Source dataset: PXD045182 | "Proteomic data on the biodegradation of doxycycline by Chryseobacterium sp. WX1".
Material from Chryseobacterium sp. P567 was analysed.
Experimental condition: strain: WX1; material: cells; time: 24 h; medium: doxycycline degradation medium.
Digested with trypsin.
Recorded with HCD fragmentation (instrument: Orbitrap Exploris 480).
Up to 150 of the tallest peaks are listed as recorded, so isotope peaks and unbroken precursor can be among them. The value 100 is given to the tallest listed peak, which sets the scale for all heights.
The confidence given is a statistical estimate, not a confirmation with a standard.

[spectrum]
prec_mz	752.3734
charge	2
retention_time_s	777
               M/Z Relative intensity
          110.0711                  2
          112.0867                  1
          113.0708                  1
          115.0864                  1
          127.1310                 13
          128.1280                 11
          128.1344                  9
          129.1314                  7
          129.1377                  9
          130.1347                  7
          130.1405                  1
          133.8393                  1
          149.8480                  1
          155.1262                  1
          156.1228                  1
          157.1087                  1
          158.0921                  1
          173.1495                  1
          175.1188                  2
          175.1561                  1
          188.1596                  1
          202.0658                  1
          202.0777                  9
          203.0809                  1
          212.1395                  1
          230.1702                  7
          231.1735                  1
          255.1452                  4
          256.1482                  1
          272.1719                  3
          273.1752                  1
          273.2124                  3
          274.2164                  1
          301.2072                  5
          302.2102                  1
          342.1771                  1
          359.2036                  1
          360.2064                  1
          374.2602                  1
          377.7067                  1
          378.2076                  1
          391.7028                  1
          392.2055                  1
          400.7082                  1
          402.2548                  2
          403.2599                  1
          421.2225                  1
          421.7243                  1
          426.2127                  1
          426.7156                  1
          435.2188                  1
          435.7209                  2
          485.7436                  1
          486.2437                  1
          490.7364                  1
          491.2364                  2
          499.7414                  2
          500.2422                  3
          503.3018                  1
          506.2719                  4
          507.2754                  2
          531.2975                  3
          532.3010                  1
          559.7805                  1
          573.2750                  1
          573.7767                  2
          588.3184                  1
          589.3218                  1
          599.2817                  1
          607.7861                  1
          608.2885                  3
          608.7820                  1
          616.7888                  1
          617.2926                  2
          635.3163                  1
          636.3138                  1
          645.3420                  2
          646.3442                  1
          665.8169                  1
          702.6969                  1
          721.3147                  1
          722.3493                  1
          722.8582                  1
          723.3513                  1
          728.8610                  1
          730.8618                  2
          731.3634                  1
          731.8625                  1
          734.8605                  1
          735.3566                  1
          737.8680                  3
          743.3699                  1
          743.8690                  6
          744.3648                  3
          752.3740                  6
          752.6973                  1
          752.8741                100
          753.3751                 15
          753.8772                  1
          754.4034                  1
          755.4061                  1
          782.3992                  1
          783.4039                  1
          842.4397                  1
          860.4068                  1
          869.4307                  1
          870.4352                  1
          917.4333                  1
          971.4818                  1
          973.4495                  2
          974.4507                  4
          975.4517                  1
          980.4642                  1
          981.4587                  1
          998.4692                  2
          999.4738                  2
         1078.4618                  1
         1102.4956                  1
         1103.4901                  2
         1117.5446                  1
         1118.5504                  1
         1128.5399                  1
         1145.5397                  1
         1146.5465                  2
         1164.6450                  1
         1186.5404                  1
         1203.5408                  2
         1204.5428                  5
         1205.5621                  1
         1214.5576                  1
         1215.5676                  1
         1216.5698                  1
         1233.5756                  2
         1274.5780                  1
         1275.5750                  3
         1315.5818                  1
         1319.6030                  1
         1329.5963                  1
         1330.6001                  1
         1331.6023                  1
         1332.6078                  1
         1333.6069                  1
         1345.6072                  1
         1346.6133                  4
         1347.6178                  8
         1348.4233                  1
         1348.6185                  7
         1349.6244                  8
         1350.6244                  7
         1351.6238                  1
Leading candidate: [TMT6plex]-ATEGGHSEFSPR (99%)
PTMs: a TMT 6/10/11-plex tag on the N-terminus
Precursor error: +0.4 ppm
Share of listed intensity explained: 36%
Bond coverage: 11 of 11
Cleavage: one end was not made by the enzyme
Peak identities:
- immonium H, 110.07
- immonium R-NH3, 112.09
- reporter, 127.13
- reporter, 128.13
- reporter, 128.13
- reporter, 129.13
- reporter, 129.14
- reporter, 130.13
- reporter, 130.14
- y1-H2O, 157.11
- y1-NH3, 158.09
- y1, 175.12
- cleaved tag, 230.17
- cleaved tag isotope, 231.17
- y2-NH3, 255.15
- y2-NH3 isotope, 256.15
- y2, 272.17
- y2 isotope, 273.18
- a1, 273.21
- a1 isotope, 274.22
- b1, 301.21
- b1 isotope, 302.21
- y3-NH3, 342.18
- y3, 359.20
- y3 isotope, 360.21
- a2, 374.26
- b6 2+, 391.70
- b6 2+ isotope, 392.21
- b2, 402.25
- b2 isotope, 403.26
- b7-H2O 2+, 426.21
- b7 2+, 435.22
- b8-H2O 2+, 490.74
- b8 2+, 499.74
- a3, 503.30
- y4, 506.27
- y4 isotope, 507.28
- b3, 531.30
- b3 isotope, 532.30
- b9 2+, 573.28
- b4, 588.32
- b10-H2O 2+, 607.79
- b10 2+, 616.79
- y5, 635.32
- y5 isotope, 636.31
- b5, 645.34
- b5 isotope, 646.34
- y6, 722.35
- y6 isotope, 723.35
- precursor-H2O 2+, 743.37
- precursor 2+, 752.37
- a6, 754.40
- b6, 782.40
- b7, 869.43
- y9, 973.45
- b8-H2O, 980.46
- b8-H2O isotope, 981.46
- b8, 998.47
- b8 isotope, 999.47
- y10, 1102.50
- a9, 1117.54
- b9, 1145.54
- y11, 1203.54
- b10-H2O, 1214.56